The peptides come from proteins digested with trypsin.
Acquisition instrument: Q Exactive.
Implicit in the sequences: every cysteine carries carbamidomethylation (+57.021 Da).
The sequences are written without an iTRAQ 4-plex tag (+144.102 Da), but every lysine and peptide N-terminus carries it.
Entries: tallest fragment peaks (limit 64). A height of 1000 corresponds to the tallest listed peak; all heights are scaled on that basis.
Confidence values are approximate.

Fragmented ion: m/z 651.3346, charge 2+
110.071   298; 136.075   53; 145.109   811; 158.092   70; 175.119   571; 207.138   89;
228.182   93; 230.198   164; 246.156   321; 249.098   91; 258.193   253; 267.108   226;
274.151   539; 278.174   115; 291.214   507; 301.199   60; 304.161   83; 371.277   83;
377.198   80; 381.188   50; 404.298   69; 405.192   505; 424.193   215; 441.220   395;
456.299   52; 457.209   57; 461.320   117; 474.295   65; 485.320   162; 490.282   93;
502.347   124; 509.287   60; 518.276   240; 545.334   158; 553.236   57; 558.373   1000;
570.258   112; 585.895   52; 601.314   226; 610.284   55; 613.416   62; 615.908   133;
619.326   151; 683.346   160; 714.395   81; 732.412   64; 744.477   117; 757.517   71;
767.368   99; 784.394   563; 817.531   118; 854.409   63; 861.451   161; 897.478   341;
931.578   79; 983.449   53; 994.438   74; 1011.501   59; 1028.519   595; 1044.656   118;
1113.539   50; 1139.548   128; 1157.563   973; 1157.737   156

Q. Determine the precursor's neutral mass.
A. (m/z − 1.00728) × 2 = 1300.655 Da.

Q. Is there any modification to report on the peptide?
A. No, nothing to report.

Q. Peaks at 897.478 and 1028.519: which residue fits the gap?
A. The distance between the peaks is 131.041, which fits the residue mass of methionine (M), 131.040.

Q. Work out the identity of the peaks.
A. 110.071 [imm(H)]; 145.109 [whole tag]; 158.092 [y1-17]; 175.119 [y1]; 246.156 [a1]; 249.098 [internal EH-18]; 267.108 [internal EH]; 274.151 [b1]; 304.161 [y2]; 377.198 [a2]; 405.192 [b2]; 424.193 [y3-17]; 441.220 [y3]; 490.282 [a3]; 518.276 [b3]; 553.236 [y4-17]; 570.258 [y4]; 601.314 [b4-18]; 619.326 [b4]; 683.346 [y5]; 714.395 [b5-18]; 732.412 [b5]; 767.368 [y6-17]; 784.394 [y6]; 861.451 [b6]; 897.478 [y7]; 1011.501 [y8-17]; 1028.519 [y8]

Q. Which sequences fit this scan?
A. EMITLEHER (99%)

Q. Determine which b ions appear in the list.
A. b1, b2, b3, b4, b5 and b6.

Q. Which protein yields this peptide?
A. DPY30 domain-containing protein 1 (Dydc1, Q9D9T0), residues 53 to 61.

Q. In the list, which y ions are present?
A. y1, y2, y3, y4, y5, y6, y7 and y8.